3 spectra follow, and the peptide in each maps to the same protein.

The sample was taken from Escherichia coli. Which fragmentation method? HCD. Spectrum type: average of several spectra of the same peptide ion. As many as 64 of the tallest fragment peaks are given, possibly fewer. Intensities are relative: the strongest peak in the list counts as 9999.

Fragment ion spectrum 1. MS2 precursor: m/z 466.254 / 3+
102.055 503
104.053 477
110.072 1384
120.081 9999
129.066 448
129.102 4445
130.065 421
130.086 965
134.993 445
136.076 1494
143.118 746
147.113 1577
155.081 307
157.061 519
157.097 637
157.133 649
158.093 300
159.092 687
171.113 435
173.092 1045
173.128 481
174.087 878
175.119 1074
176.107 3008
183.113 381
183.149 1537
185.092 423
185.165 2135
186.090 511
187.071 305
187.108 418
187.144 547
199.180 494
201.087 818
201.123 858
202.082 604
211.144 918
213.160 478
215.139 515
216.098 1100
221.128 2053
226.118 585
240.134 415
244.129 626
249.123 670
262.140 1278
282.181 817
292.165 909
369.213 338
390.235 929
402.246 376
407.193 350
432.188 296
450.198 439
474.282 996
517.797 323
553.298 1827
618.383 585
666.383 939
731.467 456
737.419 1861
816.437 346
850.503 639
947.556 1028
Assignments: y1 +K = 147.113, y2 +D = 262.140, y3 +K = 390.235, y4 +Y = 553.298, y5 +I = 666.383, y6 +A = 737.419, y6++ = 369.213, y7 +L = 850.503, y8 +P = 947.556, y8++ = 474.282, y9++ +S = 517.797, b2 +FT = 249.123, b4 +NS = 450.198, y1-H2O = 129.102, y1-NH3 = 130.086, y2-H2O = 244.129, y3-NH3++ = 187.108, b4-H2O = 432.188, a2 = 221.128, internal-SP-CO = 157.097, internal-NS-CO = 174.087, internal-PL-CO = 183.149, internal-SP = 185.092, internal-NS = 202.082, internal-PL = 211.144, internal-TN = 216.098, internal-PLA = 282.181, internal-YK = 292.165, internal-YKD = 407.193, immonium F = 120.081, immonium Y = 136.076
Sequence: FTNSPLAIYKDK
How sure: secure, 99%

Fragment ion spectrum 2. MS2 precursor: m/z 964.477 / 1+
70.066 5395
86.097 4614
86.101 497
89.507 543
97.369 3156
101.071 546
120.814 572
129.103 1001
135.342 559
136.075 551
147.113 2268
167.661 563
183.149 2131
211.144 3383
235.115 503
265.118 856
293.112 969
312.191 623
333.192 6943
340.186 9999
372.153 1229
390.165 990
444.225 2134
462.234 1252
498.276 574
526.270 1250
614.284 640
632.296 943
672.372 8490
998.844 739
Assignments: y1 +K = 147.113, y2 +W = 333.192, y3 +E = 462.234, y5 +PL = 672.372, b2 +EY = 293.112, b3 +P = 390.165, b5 +LE = 632.296, y1-H2O = 129.103, y3-H2O = 444.225, b5-H2O = 614.284, a2 = 265.118, internal-PL-CO = 183.149, internal-PL = 211.144, internal-PLE = 340.186, internal-PLEW = 526.270, immonium P = 70.066, immonium L/I = 86.097, immonium Y = 136.075
Sequence: EYPLEWK
How sure: secure, 99%

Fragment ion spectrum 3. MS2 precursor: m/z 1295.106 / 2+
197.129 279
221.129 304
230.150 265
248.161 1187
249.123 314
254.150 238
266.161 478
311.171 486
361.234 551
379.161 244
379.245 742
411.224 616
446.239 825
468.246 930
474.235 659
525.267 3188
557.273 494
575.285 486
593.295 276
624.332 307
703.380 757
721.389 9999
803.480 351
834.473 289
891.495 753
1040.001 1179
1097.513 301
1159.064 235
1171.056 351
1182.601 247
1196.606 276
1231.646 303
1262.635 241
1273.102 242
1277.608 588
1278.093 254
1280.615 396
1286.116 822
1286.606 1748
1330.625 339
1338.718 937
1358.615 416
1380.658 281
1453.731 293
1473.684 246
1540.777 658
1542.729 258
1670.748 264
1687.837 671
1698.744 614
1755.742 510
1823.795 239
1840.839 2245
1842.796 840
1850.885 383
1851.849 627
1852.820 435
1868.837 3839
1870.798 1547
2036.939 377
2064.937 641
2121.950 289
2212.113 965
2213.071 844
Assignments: y2 +TK = 248.161, y3 +Y = 411.224, y4 +G = 468.246, y5 +G = 525.267, y6 +V = 624.332, y7 +P = 721.389, y8 +I = 834.473, y9 +G = 891.495, y12 +RYQ = 1338.718, y13 +D = 1453.731, y14 +S = 1540.777, y15 +F = 1687.837, y18++ +NNY = 1040.001, y19++ +D = 1097.513, y20++ +F = 1171.056, b2 +FT = 249.123, b14 = 1755.742, b15 +I = 1868.837, b17 +PV = 2064.937, b18 +G = 2121.950, y2-H2O = 230.150, y7-H2O = 703.380, a2 = 221.129, a15 = 1840.839, a17 = 2036.939, internal-PV = 197.129, internal-PVG = 254.150, internal-PVGG = 311.171, internal-GGYT = 379.161, internal-PVGGY = 474.235, internal-PVGGYT = 575.285
Sequence: FTFDNNYFSDRYQGIPVGGYTK
How sure: secure, 99%

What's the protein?
UDP-galactopyranose mutase (glf, P37747).

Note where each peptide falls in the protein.
FTNSPLAIYKDK (78-89), FTFDNNYFSDRYQGIPVGGYTK (175-196), EYPLEWK (298-304).

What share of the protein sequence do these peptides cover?
41 of 367 residues covered (11%).